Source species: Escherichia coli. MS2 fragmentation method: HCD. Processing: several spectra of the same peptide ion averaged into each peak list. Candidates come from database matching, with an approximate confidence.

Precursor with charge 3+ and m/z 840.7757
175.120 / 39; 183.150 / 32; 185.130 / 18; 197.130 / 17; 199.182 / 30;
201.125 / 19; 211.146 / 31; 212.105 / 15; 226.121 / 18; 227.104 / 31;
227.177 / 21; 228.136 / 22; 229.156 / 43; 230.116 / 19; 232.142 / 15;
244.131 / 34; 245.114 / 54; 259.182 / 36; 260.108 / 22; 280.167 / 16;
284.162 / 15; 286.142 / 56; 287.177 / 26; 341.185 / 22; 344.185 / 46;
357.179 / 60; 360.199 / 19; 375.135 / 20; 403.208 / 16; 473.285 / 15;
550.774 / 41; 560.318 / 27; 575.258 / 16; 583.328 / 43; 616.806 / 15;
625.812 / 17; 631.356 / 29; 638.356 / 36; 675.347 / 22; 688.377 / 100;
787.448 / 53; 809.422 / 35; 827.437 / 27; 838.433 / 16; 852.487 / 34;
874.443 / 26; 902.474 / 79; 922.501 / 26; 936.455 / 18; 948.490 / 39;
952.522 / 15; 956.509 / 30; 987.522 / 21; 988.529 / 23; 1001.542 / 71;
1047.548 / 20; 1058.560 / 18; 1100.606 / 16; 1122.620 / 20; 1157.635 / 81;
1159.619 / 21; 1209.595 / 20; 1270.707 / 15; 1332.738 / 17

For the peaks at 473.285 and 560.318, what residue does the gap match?
The separation is 87.033, consistent with serine (S) at residue mass 87.032.

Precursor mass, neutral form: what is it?
2519.305 Da, calculated as (m/z − 1.00728) × 3.

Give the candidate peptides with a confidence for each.
  MQDLTSFIVNTLGVVDVGASLQGR	very strong, 99%

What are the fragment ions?
688.377 = y7 | 1157.635 = y12 | 902.474 = y9 | 1001.542 = y10 | 357.179 = int QDL | 787.448 = y8 | 175.120 = y1 | 631.356 = y6 | 560.318 = y5 | 260.108 = b2 | 228.136 = int VGA | 375.135 = b3 | 360.199 = y3 | 936.455 = b8 | 1100.606 = y11 | 473.285 = y4 | 232.142 = y2

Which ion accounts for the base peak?
The annotation at m/z 688.377 is y7, which stands for the last 7 residues (GASLQGR), charge 1+.